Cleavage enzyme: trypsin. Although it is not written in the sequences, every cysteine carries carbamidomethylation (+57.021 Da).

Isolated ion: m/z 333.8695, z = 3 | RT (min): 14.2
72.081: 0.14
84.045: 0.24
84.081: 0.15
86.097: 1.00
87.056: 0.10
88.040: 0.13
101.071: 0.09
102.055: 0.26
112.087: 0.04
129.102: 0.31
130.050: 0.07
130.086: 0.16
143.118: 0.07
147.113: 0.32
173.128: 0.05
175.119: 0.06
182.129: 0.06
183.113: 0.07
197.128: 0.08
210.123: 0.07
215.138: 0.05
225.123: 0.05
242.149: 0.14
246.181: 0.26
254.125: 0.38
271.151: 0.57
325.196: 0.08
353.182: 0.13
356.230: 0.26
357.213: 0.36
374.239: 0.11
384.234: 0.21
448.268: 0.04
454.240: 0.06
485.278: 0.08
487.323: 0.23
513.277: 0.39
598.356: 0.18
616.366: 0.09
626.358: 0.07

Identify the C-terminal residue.
Lysine (K).

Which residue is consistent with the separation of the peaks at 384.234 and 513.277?
Measured gap 129.043 versus residue mass 129.043: a match to glutamate (E).

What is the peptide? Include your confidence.
NRIELQVK
Conf.: very high, 99%
Not ruled out: none

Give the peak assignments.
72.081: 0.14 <Imm-V>
84.045: 0.24 <Imm-E-18>
84.081: 0.15 <Imm-K-17>
86.097: 1.00 <Imm-L/I>
87.056: 0.10 <a1>
88.040: 0.13 <none>
101.071: 0.09 <Imm-Q>
102.055: 0.26 <Imm-E>
112.087: 0.04 <Imm-R-17>
129.102: 0.31 <y1-18>
130.050: 0.07 <none>
130.086: 0.16 <y1-17>
143.118: 0.07 <none>
147.113: 0.32 <y1>
173.128: 0.05 <none>
175.119: 0.06 <none>
182.129: 0.06 <none>
183.113: 0.07 <none>
197.128: 0.08 <none>
210.123: 0.07 <none>
215.138: 0.05 <none>
225.123: 0.05 <none>
242.149: 0.14 <int. LQ>
246.181: 0.26 <y2>
254.125: 0.38 <b2-17>
271.151: 0.57 <b2>
325.196: 0.08 <none>
353.182: 0.13 <none>
356.230: 0.26 <y3-18>
357.213: 0.36 <y3-17>
374.239: 0.11 <y3>
384.234: 0.21 <b3>
448.268: 0.04 <none>
454.240: 0.06 <none>
485.278: 0.08 <a4>
487.323: 0.23 <y4>
513.277: 0.39 <b4>
598.356: 0.18 <y5-18>
616.366: 0.09 <y5>
626.358: 0.07 <b5>

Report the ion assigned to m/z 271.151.
The ion b2 accounts for m/z 271.151: the first 2 residues (NR), charge 1+.